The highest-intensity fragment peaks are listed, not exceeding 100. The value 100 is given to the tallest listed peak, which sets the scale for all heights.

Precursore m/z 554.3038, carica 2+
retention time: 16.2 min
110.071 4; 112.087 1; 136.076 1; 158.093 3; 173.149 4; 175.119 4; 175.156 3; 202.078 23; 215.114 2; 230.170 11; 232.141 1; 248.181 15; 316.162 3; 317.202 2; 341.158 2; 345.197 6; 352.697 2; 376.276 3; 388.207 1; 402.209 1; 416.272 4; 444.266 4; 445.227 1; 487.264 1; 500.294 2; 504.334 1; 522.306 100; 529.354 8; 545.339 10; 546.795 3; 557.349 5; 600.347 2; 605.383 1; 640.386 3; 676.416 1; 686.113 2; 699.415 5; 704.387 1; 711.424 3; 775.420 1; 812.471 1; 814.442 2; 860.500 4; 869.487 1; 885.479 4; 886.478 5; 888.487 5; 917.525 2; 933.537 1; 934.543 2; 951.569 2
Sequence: [TMT6plex]-DVIM[Oxidation]ATGR
Match probability: 99%
Precursor mass error: -2.4 ppm
Share of listed intensity explained: 61%
Backbone bonds with an ion: 7 of 7
Neutral mass: 1106.593 Da
Order not shown by the fragments: none
Assignments: 175.119 [y1], 232.141 [y2], 345.197 [b1], 444.266 [b2], 557.349 [b3], 704.387 [b4], 775.420 [b5], 158.093 [y1-NH3], 215.114 [y2-NH3], 316.162 [y3-NH3], 487.264 [y5-CH4SO], 600.347 [y6-CH4SO], 699.415 [y7-CH4SO], 640.386 [b4-CH4SO], 711.424 [b5-CH4SO], 812.471 [b6-CH4SO], 317.202 [a1], 416.272 [a2], 529.354 [a3], 522.306 [precursor-CH4SO++], 112.087 [imm R-NH3], 230.170 [tag ion]

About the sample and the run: The sample material stems from Chryseobacterium sp. P567. Sample details: strain: WX1; material: cells; time: 24 h; medium: doxycycline degradation medium. Protease used: trypsin. Run on Orbitrap Exploris 480, fragmented with HCD.